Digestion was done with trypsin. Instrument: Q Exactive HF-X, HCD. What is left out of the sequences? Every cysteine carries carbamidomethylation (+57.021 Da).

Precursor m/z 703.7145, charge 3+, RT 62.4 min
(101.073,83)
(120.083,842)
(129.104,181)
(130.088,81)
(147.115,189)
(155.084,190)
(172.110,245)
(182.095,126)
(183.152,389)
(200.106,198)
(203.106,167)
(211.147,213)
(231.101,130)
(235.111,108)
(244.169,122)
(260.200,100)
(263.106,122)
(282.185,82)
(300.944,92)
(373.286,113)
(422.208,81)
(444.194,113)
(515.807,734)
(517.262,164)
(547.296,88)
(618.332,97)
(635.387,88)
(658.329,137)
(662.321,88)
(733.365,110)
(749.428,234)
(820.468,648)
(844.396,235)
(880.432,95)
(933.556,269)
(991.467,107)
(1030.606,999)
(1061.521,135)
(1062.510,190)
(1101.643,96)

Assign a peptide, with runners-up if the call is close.
QAFDGKVDFAPLANFDLLK [99%]

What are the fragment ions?
y1 = 147.115 | y2 = 260.200 | y3 = 373.286 | y5 = 635.387 | y6 = 749.428 | y7 = 820.468 | y8 = 933.556 | y9 = 1030.606 | y9^2+ = 515.807 | y10 = 1101.643 | b2 = 200.106 | y1-H2O = 129.104 | y1-NH3 = 130.088 | b2-H2O = 182.095 | b4-H2O = 444.194 | b8-NH3 = 844.396 | b8-H2O^2+ = 422.208 | b9-NH3 = 991.467 | b10-H2O = 1061.521 | b10-NH3 = 1062.510 | a1 = 101.073 | a2 = 172.110 | int(PL-CO) = 183.152 | int(PL) = 211.147 | int(FD-CO) = 235.111 | int(FD) = 263.106 | int(APL) = 282.185 | int(PLANFD) = 658.329 | Imm-F = 120.083

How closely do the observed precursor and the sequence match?
The calculated value is m/z 703.7054, and the resulting error is +13.0 ppm.

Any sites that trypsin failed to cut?
The count is 1, after K6.

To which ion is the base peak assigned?
m/z 1030.606, ion y9, the last 9 residues (PLANFDLLK), charge 1+.

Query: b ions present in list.
b2.